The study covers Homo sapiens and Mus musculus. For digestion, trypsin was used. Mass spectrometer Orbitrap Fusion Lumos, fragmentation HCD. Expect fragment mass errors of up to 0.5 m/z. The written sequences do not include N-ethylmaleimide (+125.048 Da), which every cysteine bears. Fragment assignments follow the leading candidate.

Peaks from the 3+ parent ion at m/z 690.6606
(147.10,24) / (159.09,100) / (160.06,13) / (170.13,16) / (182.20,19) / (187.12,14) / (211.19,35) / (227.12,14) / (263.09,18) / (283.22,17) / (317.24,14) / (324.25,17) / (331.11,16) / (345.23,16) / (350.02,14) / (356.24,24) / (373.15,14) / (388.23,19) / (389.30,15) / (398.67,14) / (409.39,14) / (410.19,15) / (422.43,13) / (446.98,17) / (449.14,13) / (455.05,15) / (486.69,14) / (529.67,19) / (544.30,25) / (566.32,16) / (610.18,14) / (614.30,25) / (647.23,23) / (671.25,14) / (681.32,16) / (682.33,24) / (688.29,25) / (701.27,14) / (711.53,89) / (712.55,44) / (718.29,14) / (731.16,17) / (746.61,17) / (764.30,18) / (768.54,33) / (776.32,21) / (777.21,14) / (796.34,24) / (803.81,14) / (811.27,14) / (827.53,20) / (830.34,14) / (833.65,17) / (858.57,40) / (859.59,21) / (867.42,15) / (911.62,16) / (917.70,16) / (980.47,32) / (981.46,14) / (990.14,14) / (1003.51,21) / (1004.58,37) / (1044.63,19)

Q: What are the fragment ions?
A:
147.10  y1
159.09  immonium W
263.09  b2
356.24  y6++
388.23  y3
449.14  b3
614.30  y5
671.25  b10-H2O++
711.53  y6
712.55  y6 iso1
776.32  b6 or b12-H2O++
858.57  y7
859.59  y7 iso1
1044.63  y8

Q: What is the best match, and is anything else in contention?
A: DM(ox)WPDDSYWFPLLLQK
Assignment confidence: 99%